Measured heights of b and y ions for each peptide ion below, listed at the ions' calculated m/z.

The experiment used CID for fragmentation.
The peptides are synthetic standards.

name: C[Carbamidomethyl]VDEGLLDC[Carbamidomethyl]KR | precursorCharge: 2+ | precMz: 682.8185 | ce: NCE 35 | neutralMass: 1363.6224
mz	Rel. Int.	Annotation
260.106	9	b2
303.214	3	y2
346.181	2	y5^2
375.133	20	b3
431.234	5	y7^2
463.245	42	y3
495.755	18	y8^2
504.176	8	b4
553.269	27	y9^2
561.197	6	b5
578.271	37	y4
602.803	4	y10^2
674.281	100	b6
691.356	33	y5
787.365	6	b7
804.440	12	y6
861.461	51	y7
902.392	10	b8
990.504	29	y8
1062.423	2	b9
1105.531	44	y9
1190.518	3	b10
END

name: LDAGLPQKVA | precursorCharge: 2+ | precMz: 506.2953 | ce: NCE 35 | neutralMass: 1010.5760
mz	Rel. Int.	Annotation
189.123	5	y2
229.118	8	b2
271.668	1	y5^2
300.155	3	b3
317.218	7	y3
328.211	1	y6^2
357.177	16	b4
392.240	2	y8^2
412.237	10	b8^2
445.277	3	y4
449.753	4	y9^2
461.771	75	b9^2
470.261	69	b5
542.330	100	y5
567.314	2	b6
655.414	4	y6
695.372	8	b7
712.435	6	y7
783.472	12	y8
823.467	30	b8
898.499	2	y9
922.536	6	b9
END

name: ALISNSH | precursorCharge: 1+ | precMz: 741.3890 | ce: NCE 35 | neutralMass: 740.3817
mz	Rel. Int.	Annotation
243.109	28	y2
298.213	11	b3
357.152	32	y3
385.245	12	b4
444.184	100	y4
499.287	14	b5
557.268	63	y5
586.320	71	b6
670.352	8	y6
END

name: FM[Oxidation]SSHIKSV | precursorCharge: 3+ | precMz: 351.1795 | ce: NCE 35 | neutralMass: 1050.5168
mz	Rel. Int.	Annotation
118.086	3	y1
205.118	6	y2
292.182	15	y5^2
295.111	15	b2
303.621	27	b5^2
333.213	13	y3
335.698	69	y6^2
379.214	94	y7^2
424.210	24	b7^2
446.297	21	y4
452.731	100	y8^2
467.726	21	b8^2
469.175	2	b4
583.356	3	y5
606.234	3	b5
719.318	3	b6
END

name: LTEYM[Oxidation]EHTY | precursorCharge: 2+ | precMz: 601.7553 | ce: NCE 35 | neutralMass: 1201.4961
mz	Rel. Int.	Annotation
182.081	2	y1
215.139	22	b2
283.129	8	y2
344.182	5	b3
348.637	3	y5^2
420.188	10	y3
430.168	2	y6^2
460.695	2	b7^2
494.689	12	y7^2
507.245	5	b4
511.218	15	b8^2
545.213	32	y8^2
549.230	15	y4
654.280	5	b5
696.266	27	y5
783.323	3	b6
859.329	58	y6
920.382	8	b7
988.372	100	y7
1021.430	4	b8
1089.419	17	y8
END

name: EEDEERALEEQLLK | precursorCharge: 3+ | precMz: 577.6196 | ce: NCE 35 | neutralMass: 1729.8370
mz	Rel. Int.	Annotation
259.092	3	b2
260.197	10	y2
315.695	1	y5^2
373.281	5	y3
374.119	4	b3
380.216	6	y6^2
436.758	15	y7^2
472.277	5	y8^2
486.717	6	b8^2
501.340	7	y4
503.162	1	b4
550.327	18	y9^2
551.238	12	b9^2
614.848	33	y10^2
615.760	23	b10^2
630.382	35	y5
679.789	10	b11^2
736.883	43	y12^2
759.425	100	y6
792.873	2	b13^2
801.404	1	y13^2
872.509	9	y7
943.546	2	y8
END

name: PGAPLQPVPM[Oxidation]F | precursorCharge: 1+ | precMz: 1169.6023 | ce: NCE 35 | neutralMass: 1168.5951
mz	Rel. Int.	Annotation
410.174	18	y3
436.255	2	b5
564.314	34	b6
606.296	25	y5
661.367	2	b7
734.354	5	y6
760.435	100	b8
857.488	3	b9
944.491	26	y8
1004.523	14	b10
1015.528	8	y9
END

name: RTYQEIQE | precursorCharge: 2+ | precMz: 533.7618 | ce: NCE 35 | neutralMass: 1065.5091
mz	Rel. Int.	Annotation
258.156	30	b2
275.143	1	b4^2
276.119	37	y2
339.664	4	b5^2
389.203	8	y3
396.206	53	b6^2
421.219	3	b3
460.235	51	b7^2
518.246	8	y4
549.278	14	b4
646.304	2	y5
678.321	39	b5
791.405	100	b6
809.368	1	y6
919.463	68	b7
END

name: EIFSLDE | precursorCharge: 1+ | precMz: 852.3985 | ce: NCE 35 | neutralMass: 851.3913
mz	Rel. Int.	Annotation
243.134	1	b2
263.087	5	y2
376.171	5	y3
390.202	10	b3
463.203	49	y4
477.234	22	b4
590.318	63	b5
610.272	65	y5
705.345	100	b6
723.356	3	y6
END

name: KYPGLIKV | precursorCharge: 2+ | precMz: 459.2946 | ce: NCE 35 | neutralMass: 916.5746
mz	Rel. Int.	Annotation
246.181	10	y2
292.166	23	b2
313.715	4	y6^2
359.265	4	y3
395.247	5	y7^2
400.755	5	b7^2
529.371	2	y5
559.324	5	b5
626.424	100	y6
672.408	30	b6
789.487	32	y7
800.503	8	b7
END

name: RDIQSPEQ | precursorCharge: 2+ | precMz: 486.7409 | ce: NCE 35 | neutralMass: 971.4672
mz	Rel. Int.	Annotation
147.076	12	y1
272.135	1	b2
276.119	2	y2
373.172	92	y3
385.219	7	b3
413.706	7	b7^2
460.204	56	y4
513.278	64	b4
588.262	6	y5
600.310	100	b5
697.363	3	b6
826.405	53	b7
END

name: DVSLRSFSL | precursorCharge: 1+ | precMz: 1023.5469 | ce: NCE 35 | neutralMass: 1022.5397
mz	Rel. Int.	Annotation
571.320	7	b5
609.336	2	y5
658.352	2	b6
722.420	2	y6
805.420	2	b7
809.452	5	y7
892.452	7	b8
908.520	100	y8
END